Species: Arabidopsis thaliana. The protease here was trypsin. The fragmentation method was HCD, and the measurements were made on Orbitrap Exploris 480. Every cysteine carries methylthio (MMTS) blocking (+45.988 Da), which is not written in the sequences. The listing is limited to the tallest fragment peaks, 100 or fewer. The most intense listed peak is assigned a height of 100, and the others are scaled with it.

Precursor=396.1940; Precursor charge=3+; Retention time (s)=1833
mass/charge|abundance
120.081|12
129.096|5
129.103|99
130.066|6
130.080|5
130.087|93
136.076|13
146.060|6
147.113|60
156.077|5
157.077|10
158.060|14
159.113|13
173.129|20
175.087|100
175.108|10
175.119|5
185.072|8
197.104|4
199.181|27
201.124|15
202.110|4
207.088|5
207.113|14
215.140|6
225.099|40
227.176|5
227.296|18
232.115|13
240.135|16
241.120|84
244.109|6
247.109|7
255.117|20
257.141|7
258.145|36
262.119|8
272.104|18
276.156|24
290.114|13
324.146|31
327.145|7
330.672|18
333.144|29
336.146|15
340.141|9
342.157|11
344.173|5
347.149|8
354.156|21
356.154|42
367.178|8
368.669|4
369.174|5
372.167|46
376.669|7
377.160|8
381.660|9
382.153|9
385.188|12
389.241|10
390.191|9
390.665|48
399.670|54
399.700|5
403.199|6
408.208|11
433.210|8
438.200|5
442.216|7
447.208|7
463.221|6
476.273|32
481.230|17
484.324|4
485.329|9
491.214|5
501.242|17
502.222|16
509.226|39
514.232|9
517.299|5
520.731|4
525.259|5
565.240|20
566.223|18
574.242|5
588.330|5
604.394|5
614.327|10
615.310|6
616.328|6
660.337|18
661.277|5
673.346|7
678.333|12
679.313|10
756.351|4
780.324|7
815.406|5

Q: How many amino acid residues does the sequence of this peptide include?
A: Residue count: 9.

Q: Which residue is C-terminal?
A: Lysine [K].

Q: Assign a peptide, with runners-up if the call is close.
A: HSFHW(ox)SLEK, probability 90%

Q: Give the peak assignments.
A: 129.103 (y1-H2O) | 130.087 (y1-NH3) | 147.113 (y1) | 399.670 (b6^2+) | 390.665 (b6-H2O^2+) | 372.167 (b3) | 356.154 (b5^2+) | 225.099 (b2) | 509.226 (b4) | 258.145 (y2-H2O) | 476.273 (y4) | 276.156 (y2) | 354.156 (b3-H2O) | 255.117 (b4^2+) | 173.129 (internal SL-CO) | 330.672 (y5-H2O^2+) | 660.337 (y5-H2O) | 272.104 (internal W(ox)S-H2O) | 481.230 (a4) | 201.124 (internal SL) | 290.114 (internal W(ox)S) | 120.081 (imm. F) | 385.188 (internal W(ox)SL-H2O) | 408.208 (y6^2+) | 389.241 (y3) | 340.141 (internal HW(ox)) | 390.191 (p-H2O^3+) | 347.149 (b5-H2O^2+) | 262.119 (internal W(ox)S-CO) | 780.324 (b6-H2O) | 447.208 (b7-H2O^2+) | 403.199 (internal W(ox)SL) | 344.173 (a3) | 815.406 (y6) | 574.242 (internal SFHW(ox)) | 491.214 (b4-H2O) | 207.088 (b2-H2O) | 525.259 (y8^2+) | 520.731 (b8^2+) | 197.104 (a2)

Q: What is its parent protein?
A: Acetyl-CoA carboxylase 1 (ACC1, Q38970), residues 1241 to 1249; the same sequence is also encoded elsewhere (other genes: 3).

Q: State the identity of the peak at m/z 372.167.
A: The peak at m/z 372.167 belongs to b3, i.e. the first 3 residues (HSF), charge 1+.